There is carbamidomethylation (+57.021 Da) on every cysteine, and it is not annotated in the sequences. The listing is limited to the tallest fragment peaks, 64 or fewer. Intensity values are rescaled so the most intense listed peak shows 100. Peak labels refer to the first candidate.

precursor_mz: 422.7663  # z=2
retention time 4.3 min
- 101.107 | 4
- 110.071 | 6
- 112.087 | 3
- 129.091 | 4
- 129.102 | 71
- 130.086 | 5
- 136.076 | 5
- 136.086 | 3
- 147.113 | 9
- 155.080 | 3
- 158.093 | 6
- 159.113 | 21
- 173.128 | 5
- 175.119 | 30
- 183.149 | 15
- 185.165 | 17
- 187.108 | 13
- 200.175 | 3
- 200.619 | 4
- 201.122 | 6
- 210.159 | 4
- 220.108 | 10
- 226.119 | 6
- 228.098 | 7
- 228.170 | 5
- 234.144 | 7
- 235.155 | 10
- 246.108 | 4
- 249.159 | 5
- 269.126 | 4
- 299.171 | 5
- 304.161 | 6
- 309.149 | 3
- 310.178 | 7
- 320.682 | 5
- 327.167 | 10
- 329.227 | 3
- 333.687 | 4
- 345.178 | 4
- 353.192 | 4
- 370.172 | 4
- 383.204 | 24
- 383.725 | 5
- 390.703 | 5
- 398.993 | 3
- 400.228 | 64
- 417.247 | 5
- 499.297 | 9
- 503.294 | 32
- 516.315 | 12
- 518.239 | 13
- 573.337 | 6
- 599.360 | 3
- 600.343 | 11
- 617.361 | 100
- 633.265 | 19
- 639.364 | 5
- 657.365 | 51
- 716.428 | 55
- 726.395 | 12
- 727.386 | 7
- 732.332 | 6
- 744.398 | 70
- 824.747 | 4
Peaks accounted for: y1 175.12; y2 304.16; y3 417.25; y4 516.32; y5 617.36; y6 716.43; b2 228.17; y1-NH3 158.09; b2-H2O 210.16; a1 101.11; a2 200.18; imm R-NH3 112.09
Matches:
- KVTVIER: very high, 99%
Mods: none
Calculated mass: 843.5178 Da
Bonds covered: 6 of 6
Further peaks fit a co-eluting peptide: VSGTVPGAR, 2+, precursor 422.24. Ions: b2 187.11; b4 345.18; y4 400.23; y5 499.30; y6 600.34; y7 657.37; y8 744.40

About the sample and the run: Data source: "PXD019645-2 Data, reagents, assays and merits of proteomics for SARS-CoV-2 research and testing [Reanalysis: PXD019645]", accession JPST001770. Digest: trypsin. Recorded on Orbitrap Fusion Lumos.